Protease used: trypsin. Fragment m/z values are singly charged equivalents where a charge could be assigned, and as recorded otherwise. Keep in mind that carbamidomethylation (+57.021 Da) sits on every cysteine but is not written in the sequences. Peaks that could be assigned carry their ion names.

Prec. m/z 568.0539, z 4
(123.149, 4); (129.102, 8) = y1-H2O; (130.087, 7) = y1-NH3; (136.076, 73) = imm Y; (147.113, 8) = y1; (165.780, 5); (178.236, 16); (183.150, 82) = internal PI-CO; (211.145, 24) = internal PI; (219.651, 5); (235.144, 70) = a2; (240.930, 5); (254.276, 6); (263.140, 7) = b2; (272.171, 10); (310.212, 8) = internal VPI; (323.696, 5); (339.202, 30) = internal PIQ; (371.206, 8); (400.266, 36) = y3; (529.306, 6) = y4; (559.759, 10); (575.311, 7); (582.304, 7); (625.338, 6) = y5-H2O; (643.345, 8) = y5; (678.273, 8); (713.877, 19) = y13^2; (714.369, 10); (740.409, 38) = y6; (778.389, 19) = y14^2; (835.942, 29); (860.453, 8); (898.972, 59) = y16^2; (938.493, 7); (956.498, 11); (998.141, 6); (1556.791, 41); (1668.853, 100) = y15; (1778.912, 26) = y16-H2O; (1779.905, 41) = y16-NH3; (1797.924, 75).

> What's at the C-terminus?
K, that is, lysine.

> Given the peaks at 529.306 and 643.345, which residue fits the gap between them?
Delta = 114.039; match: asparagine (N) (residue mass 114.043).

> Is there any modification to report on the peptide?
Modifications to report: none.

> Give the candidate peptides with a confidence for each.
YVPIQLEGRPSTSTPNEPRK
Reliability: very strong

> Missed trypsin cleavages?
1, located after R19.

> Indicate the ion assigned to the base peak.
The signal at m/z 1668.853 corresponds to y15, namely the last 15 residues (LEGRPSTSTPNEPRK), charge 1+.

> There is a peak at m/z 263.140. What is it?
m/z 263.140 is identified as b2, representing the first 2 residues (YV), charge 1+.

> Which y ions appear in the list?
y1, y3, y4, y5, y6, y13, y14, y15 and y16.